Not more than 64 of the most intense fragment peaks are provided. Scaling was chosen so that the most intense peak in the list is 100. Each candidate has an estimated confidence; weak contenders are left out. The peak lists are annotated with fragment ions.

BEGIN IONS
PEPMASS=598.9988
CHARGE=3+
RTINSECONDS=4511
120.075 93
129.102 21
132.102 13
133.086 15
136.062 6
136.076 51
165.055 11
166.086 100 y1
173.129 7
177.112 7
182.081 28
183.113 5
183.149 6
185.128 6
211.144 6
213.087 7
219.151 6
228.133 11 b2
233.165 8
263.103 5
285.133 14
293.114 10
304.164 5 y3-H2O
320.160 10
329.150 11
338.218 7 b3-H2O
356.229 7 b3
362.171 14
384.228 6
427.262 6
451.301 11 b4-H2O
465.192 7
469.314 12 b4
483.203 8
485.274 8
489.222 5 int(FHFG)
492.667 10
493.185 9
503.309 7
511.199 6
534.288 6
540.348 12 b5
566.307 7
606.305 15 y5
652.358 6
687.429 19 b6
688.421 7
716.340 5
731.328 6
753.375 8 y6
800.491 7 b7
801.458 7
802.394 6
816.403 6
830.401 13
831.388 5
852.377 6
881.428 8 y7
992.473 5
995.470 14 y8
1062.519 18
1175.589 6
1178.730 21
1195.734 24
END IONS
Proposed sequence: LNKLAFLNQFHFGVF - confident
Modifications: none
Chemical formula: C89H127N21O19
Calculated mass: 1793.9617 Da
Backbone bonds with an ion: 10 of 14
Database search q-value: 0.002
From protein: V-type proton ATPase subunit d 1 (ATP6V0D1, P61421)
Location: 301-315
Neutral mass: 1793.975 Da
Order taken from the database: L1-N2, H11-V14

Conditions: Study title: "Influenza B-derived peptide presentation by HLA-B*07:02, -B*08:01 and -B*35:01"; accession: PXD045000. The sample was obtained from Homo sapiens. Sample conditions: strain: C1R.B*35:01; material: B-lymphoblastoid cells; genotype: transfected with HLA-B*35:01; treatment: uninfected; extract: HLA class I peptides immunopurified with W6/32 antibody; fraction: pool 2. Undigested sample; no protease applied. Instrument used: Q Exactive.